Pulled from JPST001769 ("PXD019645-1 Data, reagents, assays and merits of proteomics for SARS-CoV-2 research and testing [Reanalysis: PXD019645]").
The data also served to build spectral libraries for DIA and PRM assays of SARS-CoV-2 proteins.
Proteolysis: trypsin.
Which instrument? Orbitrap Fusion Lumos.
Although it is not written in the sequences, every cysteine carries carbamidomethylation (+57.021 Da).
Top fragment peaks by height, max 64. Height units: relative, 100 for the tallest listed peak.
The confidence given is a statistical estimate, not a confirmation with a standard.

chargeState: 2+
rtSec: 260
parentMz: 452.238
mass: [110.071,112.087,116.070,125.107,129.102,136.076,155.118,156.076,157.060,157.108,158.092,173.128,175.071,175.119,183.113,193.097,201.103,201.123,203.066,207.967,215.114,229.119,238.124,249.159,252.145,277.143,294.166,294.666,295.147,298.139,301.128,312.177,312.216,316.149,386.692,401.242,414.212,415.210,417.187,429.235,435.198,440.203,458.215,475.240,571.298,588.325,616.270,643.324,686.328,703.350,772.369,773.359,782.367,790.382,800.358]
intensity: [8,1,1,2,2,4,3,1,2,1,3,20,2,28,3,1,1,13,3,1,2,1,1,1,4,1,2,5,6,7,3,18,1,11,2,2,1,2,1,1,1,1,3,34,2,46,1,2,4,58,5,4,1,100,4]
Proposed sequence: LSDLYHR (99%)
PTMs: none; Formula: C40H62N12O12; Monoisotopic mass: 902.4610 Da; Explained intensity: 91%; Backbone bonds with an ion: 6 of 6; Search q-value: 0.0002; Observed mass: 902.461 Da
Labelled peaks:
- immonium H, 110.071
- immonium R-NH3, 112.087
- immonium Y, 136.076
- y1-H2O, 157.108
- y1-NH3, 158.092
- a2, 173.128
- int. SD-CO, 175.071
- y1, 175.119
- b2-H2O, 183.113
- b2, 201.123
- int. SD, 203.066
- int. DL, 229.119
- y2-H2O, 294.166
- y4++, 294.666
- y2-NH3, 295.147
- b3-H2O, 298.139
- int. YH, 301.128
- y2, 312.177
- b3, 316.149
- y6-H2O++, 386.692
- a4, 401.242
- int. LYH, 414.212
- b4, 429.235
- y3-NH3, 458.215
- y3, 475.240
- y4-NH3, 571.298
- y4, 588.325
- y5-NH3, 686.328
- y5, 703.350
- y6-H2O, 772.369
- y6-NH3, 773.359
- y6, 790.382